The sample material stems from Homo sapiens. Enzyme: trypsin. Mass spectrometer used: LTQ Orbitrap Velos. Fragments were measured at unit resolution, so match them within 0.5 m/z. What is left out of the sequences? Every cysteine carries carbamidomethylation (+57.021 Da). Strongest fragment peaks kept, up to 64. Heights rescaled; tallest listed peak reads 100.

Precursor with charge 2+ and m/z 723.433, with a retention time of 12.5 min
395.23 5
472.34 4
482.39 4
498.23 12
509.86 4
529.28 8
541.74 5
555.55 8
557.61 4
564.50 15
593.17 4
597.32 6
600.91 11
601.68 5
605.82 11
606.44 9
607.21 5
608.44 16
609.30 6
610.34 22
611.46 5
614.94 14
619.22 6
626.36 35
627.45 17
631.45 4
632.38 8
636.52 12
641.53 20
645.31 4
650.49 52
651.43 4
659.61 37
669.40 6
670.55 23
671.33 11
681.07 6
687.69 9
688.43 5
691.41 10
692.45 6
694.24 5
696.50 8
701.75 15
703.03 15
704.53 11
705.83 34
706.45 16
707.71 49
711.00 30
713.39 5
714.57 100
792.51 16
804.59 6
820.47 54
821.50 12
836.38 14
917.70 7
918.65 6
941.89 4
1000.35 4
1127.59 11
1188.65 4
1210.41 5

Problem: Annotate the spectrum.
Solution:
529.28,y5
626.36,y6
836.38,y8
1188.65,y11
395.23,b3
610.34,b5
820.47,b7
1127.59,b10
564.50,b10^2
614.94,b11^2
650.49,b12^2
608.44,y6-H2O
636.52,y12-H2O^2
792.51,a7
714.57,p-H2O^2
611.46,b5 13C
627.45,y6 13C
821.50,b7 13C

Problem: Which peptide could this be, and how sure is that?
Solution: {"RTHSKPLPPLTAK": 0.99}

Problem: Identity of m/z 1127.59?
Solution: At m/z 1127.59 the ion is b10, which denotes the first 10 residues (RTHSKPLPPL), charge 1+.

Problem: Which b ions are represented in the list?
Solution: b3, b5, b7, b10, b11 and b12.

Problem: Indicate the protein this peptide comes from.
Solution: Inner nuclear membrane protein Man1 (LEMD3, Q9Y2U8), residues 288 to 300.

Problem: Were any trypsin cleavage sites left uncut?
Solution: missed=1; after R1.